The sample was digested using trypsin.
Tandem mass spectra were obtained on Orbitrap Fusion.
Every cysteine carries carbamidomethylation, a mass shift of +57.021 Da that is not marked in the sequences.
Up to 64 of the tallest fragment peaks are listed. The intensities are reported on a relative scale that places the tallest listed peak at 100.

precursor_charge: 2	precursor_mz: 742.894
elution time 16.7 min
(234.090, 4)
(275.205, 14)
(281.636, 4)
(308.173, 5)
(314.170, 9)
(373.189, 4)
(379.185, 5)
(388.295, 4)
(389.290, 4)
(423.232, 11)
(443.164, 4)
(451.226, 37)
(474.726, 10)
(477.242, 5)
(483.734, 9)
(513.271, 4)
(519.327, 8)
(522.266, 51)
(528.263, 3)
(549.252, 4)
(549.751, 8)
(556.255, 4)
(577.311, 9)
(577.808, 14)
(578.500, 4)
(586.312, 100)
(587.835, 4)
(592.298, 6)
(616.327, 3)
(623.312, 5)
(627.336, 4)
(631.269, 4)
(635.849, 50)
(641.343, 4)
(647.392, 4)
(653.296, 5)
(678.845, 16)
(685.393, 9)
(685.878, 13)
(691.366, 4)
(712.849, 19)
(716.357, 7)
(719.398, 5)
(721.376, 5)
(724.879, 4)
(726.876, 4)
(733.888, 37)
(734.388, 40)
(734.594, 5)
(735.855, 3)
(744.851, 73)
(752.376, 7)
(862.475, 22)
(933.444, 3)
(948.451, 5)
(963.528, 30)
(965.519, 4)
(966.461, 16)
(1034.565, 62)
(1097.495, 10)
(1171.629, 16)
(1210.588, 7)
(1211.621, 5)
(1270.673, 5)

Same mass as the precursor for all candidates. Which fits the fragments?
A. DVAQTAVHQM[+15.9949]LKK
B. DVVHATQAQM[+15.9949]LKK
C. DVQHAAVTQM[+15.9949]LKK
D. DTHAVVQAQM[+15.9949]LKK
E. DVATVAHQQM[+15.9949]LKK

Chosen: B (DVVHATQAQM[+15.9949]LKK). Count of matched b and y ions: 8 for A, 17 for B, 9 for C, 8 for D and 8 for E.

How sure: 0.99
Marked peaks:
586.312 → y10++
1034.565 → y9
522.266 → b5
635.849 → y11++
734.388 → precursor-NH3++
451.226 → b4
733.888 → precursor-H2O++
963.528 → y8
862.475 → y7
1171.629 → y10
577.808 → y10-NH3++
275.205 → y2
423.232 → y7-NH3++
1097.495 → b10
314.170 → b3
685.393 → y12++
577.311 → y10-H2O++
1210.588 → b11
623.312 → b6
1270.673 → y11
308.173 → internal VHA
549.252 → b10++
627.336 → y11-NH3++
388.295 → y3
933.444 → b9-NH3